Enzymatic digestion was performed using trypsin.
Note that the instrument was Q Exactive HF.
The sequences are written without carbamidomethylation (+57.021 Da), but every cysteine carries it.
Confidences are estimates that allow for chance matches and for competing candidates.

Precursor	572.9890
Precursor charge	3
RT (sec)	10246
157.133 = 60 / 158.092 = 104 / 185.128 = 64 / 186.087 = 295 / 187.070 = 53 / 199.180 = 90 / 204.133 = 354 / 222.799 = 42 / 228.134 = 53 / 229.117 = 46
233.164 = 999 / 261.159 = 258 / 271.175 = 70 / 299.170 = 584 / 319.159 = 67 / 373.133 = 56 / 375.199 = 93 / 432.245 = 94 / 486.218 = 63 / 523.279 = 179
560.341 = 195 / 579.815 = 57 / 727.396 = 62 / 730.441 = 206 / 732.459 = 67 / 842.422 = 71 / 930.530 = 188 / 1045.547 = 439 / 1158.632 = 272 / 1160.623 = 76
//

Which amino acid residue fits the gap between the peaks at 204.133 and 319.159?
The peaks are 115.026 apart, matching aspartate (D) with residue mass 115.027.

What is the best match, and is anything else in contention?
#1 FLNALIDAEGIKLDGK [confident, 99%]

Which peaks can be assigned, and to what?
157.133 (int(AL-28)), 158.092 (int(NA-28)), 185.128 (int(AL)), 186.087 (int(NA)), 187.070 (int(DA)), 204.133 (y2), 228.134 (int(LN)), 229.117 (int(ID)), 233.164 (a2), 261.159 (b2), 299.170 (int(LNA)), 319.159 (y3), 373.133 (int(DAEG)), 375.199 (b3), 432.245 (y4), 523.279 (y10^2), 560.341 (y5), 579.815 (y11^2), 730.441 (y7), 930.530 (y9), 1045.547 (y10), 1158.632 (y11)

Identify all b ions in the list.
b2 and b3.

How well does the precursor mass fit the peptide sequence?
The calculated m/z comes out at 572.9892, for an error of -0.4 ppm.

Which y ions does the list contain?
y2, y3, y4, y5, y7, y9, y10 and y11.